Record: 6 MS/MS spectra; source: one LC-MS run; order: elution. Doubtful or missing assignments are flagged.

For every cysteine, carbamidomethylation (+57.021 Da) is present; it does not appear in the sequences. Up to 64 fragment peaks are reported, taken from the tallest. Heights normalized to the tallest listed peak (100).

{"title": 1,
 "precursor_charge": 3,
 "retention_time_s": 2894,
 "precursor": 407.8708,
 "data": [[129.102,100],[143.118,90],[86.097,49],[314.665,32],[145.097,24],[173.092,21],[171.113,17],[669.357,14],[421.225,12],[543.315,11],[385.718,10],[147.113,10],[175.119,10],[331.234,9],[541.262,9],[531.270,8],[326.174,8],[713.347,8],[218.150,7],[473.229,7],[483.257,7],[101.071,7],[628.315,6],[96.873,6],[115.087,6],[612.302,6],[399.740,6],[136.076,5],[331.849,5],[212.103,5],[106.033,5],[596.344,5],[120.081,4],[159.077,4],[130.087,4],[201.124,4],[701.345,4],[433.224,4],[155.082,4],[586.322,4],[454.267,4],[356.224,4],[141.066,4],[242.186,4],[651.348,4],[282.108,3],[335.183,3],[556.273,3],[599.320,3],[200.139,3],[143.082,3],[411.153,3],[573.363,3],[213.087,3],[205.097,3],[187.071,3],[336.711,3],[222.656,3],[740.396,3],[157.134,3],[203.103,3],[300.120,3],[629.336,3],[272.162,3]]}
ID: unassigned
Measured neutral mass: 1220.591 Da

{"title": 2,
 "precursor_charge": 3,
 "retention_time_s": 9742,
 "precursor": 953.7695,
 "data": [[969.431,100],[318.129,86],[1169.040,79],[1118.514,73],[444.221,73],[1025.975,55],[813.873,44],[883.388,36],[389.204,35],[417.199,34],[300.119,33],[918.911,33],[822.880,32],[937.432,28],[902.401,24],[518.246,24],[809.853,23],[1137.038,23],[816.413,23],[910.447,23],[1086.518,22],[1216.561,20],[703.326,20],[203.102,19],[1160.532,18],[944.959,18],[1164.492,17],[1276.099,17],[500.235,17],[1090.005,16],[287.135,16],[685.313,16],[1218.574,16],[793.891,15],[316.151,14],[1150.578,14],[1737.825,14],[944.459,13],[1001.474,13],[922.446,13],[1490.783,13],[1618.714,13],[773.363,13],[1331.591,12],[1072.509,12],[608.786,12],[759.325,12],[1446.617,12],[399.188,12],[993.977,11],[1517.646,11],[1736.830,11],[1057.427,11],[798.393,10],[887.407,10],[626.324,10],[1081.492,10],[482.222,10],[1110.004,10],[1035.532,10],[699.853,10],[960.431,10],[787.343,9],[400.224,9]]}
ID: no reliable match
Measured neutral mass: 2858.287 Da

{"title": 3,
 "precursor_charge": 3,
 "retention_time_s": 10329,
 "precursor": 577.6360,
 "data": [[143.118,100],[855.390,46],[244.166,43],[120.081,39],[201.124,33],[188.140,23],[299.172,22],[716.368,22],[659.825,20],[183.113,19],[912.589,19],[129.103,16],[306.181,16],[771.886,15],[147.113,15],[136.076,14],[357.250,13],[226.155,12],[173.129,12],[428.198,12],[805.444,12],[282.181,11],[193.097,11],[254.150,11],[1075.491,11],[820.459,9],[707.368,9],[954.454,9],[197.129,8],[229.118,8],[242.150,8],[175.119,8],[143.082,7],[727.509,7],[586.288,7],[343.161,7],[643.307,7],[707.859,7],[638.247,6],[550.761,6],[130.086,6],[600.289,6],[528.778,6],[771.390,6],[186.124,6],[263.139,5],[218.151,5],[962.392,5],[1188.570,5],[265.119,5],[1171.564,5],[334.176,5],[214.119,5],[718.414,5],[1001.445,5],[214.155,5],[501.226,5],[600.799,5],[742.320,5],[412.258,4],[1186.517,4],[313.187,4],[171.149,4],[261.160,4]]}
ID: unidentified
Measured neutral mass: 1729.886 Da

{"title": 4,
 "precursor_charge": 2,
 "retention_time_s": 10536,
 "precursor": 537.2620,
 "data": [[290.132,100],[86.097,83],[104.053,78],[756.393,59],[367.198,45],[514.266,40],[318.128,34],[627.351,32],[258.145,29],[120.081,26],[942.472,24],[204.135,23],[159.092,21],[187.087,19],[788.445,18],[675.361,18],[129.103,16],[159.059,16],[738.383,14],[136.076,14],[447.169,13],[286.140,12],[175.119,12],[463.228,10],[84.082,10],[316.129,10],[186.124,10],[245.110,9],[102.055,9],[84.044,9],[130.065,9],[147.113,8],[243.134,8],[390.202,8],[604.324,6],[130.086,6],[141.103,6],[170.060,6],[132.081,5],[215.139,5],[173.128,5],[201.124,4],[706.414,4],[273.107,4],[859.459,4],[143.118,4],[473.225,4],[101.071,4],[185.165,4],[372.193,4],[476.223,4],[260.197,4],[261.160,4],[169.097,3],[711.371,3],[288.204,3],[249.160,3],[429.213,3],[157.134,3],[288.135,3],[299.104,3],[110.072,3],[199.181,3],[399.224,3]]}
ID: unidentified
Measured neutral mass: 1072.509 Da

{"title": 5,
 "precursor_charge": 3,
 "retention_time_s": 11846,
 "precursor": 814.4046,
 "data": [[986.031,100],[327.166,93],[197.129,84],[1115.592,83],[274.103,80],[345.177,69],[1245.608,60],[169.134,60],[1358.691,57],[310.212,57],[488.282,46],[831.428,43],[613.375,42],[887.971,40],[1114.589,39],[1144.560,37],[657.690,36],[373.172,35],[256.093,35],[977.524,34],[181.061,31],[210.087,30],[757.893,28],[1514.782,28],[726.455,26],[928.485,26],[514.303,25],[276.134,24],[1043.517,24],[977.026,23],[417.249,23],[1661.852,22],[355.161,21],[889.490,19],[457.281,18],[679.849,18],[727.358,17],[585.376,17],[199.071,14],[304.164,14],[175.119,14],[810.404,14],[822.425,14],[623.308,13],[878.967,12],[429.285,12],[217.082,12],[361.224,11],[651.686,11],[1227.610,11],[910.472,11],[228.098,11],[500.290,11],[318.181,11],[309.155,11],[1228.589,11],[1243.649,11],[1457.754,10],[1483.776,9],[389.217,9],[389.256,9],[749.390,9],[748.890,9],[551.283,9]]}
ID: unidentified
Measured neutral mass: 2440.192 Da

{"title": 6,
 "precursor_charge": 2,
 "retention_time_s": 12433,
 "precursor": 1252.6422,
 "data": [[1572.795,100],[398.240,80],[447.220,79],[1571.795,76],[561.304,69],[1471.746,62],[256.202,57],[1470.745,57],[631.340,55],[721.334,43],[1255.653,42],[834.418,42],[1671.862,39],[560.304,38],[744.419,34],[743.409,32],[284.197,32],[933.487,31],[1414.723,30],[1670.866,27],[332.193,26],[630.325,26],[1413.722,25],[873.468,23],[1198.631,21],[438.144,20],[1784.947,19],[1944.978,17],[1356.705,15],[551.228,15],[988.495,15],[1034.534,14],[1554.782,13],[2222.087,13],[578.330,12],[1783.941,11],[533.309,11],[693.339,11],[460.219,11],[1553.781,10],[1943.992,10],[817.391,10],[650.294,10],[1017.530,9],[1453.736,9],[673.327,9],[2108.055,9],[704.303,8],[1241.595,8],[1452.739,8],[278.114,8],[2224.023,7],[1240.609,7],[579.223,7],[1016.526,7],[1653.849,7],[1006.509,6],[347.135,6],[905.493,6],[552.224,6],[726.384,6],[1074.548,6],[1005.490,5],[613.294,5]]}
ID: unknown
Measured neutral mass: 2503.270 Da

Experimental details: The sample: organism: Synechococcus; treatment: cyanophage infection. Proteins were subjected to digestion with trypsin. Fragmentation: HCD; instrument: Q Exactive.